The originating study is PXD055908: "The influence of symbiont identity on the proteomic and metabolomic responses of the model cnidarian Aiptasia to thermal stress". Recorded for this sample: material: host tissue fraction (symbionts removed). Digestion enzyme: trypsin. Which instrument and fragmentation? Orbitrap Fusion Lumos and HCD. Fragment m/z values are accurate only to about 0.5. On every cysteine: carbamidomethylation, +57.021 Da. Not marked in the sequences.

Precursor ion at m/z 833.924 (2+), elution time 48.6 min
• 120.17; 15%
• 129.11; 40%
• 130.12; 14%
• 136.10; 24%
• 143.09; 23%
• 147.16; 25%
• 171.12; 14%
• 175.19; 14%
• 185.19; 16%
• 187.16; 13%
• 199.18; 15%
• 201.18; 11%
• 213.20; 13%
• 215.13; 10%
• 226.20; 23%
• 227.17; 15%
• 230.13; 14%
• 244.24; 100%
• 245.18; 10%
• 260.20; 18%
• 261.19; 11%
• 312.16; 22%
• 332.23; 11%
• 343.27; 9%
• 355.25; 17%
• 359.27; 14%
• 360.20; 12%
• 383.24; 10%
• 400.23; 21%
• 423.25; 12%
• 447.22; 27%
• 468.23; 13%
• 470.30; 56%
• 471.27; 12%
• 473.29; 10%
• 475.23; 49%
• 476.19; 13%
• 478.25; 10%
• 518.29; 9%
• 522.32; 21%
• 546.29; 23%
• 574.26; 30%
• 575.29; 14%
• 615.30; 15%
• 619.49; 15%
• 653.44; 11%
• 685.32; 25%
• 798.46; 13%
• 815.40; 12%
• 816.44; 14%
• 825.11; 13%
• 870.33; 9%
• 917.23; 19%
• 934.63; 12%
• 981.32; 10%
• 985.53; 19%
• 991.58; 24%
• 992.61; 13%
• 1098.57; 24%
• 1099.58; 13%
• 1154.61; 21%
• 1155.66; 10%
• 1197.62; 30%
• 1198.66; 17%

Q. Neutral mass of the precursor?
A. 1665.833 Da, calculated as (m/z − 1.00728) × 2.

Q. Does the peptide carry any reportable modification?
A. No.

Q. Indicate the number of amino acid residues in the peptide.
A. It has 15 residues.

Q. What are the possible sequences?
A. GLNDLYGHDLVPEPK, high

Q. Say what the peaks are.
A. 147.16 -> y1 +K, 244.24 -> y2 +P, 470.30 -> y4 +PE, 934.63 -> y8, 991.58 -> y9 +G, 1154.61 -> y10 +Y, 171.12 -> b2 +GL, 400.23 -> b4 +ND, 870.33 -> b8, 985.53 -> b9 +D, 1098.57 -> b10 +L, 1197.62 -> b11 +V, 129.11 -> y1-H2O, 226.20 -> y2-H2O, 355.25 -> y3-H2O, 383.24 -> b4-NH3, 143.09 -> a2, 825.11 -> precursor-H2O++, 136.10 -> imm Y, 471.27 -> y4 isotope, 992.61 -> y9 isotope, 1099.58 -> b10 isotope, 1155.66 -> y10 isotope, 1198.66 -> b11 isotope

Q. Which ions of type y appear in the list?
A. y1, y2, y4, y8, y9 and y10.